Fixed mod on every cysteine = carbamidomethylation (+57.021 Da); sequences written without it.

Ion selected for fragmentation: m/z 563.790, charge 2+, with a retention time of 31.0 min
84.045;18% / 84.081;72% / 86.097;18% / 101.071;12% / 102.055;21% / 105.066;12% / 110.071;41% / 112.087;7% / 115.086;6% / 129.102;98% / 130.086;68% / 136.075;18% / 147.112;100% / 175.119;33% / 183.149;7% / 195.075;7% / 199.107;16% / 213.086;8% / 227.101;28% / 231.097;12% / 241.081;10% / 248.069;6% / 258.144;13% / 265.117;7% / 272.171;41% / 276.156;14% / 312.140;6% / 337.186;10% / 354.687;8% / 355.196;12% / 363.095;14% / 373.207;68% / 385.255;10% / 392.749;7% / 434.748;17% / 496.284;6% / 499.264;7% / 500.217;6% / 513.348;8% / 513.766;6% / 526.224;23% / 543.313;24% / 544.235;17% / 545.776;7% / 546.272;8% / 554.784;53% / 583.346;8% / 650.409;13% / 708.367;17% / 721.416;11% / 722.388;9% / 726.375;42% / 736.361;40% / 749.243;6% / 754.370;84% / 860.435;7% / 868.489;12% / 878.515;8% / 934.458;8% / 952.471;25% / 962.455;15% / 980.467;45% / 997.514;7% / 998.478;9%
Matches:
1) EEERPLPEK (99%)
PTMs: none
Formula: C48H79N13O18
Monoisotopic mass: 1125.5666 Da
Explained intensity: 71%
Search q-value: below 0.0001
Species: Mus musculus
Observed mass: 1125.565 Da
Order not fixed by the main ion series: E3-R4, P5-L6
Peaks accounted for:
| m/z | ion |
|---|---|
| 147.11 | y1 |
| 129.10 | y1-18 |
| 754.37 | b6 |
| 84.08 | immonium K-17 |
| 130.09 | y1-17 |
| 373.21 | y3 |
| 554.78 | precursor-18(2+) |
| 980.47 | b8 |
| 726.38 | a6 |
| 736.36 | b6-18 |
| 227.10 | internal-PE |
| 952.47 | a8 |
| 526.22 | b4-18 |
| 102.06 | a1 |
| 86.10 | immonium L/I |
| 84.05 | immonium E-18 |
| 434.75 | y7(2+) |
| 544.24 | b4 |
| 199.11 | internal-PE-28 |
| 962.46 | b8-18 |
| 276.16 | y2 |
| 258.14 | y2-18 |
| 355.20 | y3-18 |
| 868.49 | y7 |
| 231.10 | a2 |
| 241.08 | b2-18 |
| 583.35 | y5 |
| 499.26 | y8(2+) |
| 112.09 | immonium R-17 |
| 496.28 | internal-ERPL |
| 312.14 | b5-18(2+) |

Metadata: Taxonomy: Mus musculus. The digestion used trypsin. Recorded with HCD fragmentation (instrument: Q Exactive Plus).